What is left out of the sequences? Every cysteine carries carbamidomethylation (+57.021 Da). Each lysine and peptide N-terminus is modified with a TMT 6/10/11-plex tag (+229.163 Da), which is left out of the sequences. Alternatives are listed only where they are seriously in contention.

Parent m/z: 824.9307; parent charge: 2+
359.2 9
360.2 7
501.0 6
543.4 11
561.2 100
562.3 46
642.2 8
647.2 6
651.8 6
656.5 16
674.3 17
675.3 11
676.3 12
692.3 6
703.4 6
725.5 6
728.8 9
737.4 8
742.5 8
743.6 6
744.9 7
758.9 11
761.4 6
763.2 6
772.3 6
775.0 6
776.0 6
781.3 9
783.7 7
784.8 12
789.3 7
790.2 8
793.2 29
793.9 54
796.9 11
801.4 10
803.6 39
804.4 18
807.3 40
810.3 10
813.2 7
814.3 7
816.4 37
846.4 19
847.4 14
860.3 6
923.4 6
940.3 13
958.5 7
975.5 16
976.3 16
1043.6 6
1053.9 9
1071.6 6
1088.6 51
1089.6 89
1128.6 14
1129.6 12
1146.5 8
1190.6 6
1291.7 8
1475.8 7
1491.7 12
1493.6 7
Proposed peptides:
1) ETTIQ(deam)GLDGLSER | 0.99
Modifications: deamidation on Q5
Error: -3.0 ppm
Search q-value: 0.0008
Protein match: Fructose-bisphosphate aldolase B (Aldob, P00884)
Protein positions: 122-134
Explained peaks: 359.2 = b(1) | 543.4 = b(3)-H2O or y(5)-H2O | 561.2 = y(5) or b(3) | 656.5 = b(4)-H2O | 674.3 = b(4) | 676.3 = y(6) | 772.3 = y(7)-NH3 | 789.3 = y(7) | 803.6 = b(5) | 804.4 = b(5)+i | 816.4 = prec-H2O^2 | 846.4 = y(8) | 860.3 = b(6) | 958.5 = y(9)-NH3 | 975.5 = y(9) | 1088.6 = y(10) or b(8) | 1128.6 = b(9)-NH3 | 1129.6 = b(9)-NH3+i

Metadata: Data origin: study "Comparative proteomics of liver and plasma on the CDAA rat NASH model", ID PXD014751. organism=Rattus norvegicus. Sample conditions: strain: Han Wistar (RjHan:WI); time: 12 weeks on diet; diet: CDAA and CSAA animals mixed in one TMT plex. The digest was prepared with trypsin. Instrument: Orbitrap Fusion Lumos, CID. Fragment m/z values are accurate only to about 0.5.